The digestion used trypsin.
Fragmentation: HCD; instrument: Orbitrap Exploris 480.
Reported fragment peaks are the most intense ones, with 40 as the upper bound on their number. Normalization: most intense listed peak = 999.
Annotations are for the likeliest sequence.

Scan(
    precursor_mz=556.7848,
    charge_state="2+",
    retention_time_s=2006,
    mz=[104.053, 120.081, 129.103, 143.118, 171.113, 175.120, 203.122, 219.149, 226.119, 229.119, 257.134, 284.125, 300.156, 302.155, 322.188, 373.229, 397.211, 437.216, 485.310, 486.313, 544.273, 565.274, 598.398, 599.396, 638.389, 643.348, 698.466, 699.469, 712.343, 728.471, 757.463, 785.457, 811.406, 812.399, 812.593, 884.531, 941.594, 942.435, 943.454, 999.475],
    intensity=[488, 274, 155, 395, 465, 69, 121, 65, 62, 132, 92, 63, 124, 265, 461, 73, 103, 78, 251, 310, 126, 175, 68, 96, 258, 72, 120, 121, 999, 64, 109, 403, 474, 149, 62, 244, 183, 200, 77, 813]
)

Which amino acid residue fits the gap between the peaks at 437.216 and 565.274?
The gap is 128.058, which matches glutamine (Q), residue mass 128.059.

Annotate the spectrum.
712.343 is y5; 999.475 is y8; 104.053 is Imm-M; 811.406 is y6; 171.113 is b2; 322.188 is y2; 143.118 is a2; 120.081 is Imm-F; 302.155 is b3; 565.274 is y4; 437.216 is y3; 175.120 is y1

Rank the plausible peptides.
IGMVFQDFR
Confidence: 0.99
Competing matches: none close

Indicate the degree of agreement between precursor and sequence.
Theory gives m/z 556.7815; the error is then +5.9 ppm.

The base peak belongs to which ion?
m/z 712.343: y5, the last 5 residues (FQDFR), charge 1+.

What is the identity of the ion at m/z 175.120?
Ion y1 is the peak at m/z 175.120: the last residue (R), charge 1+.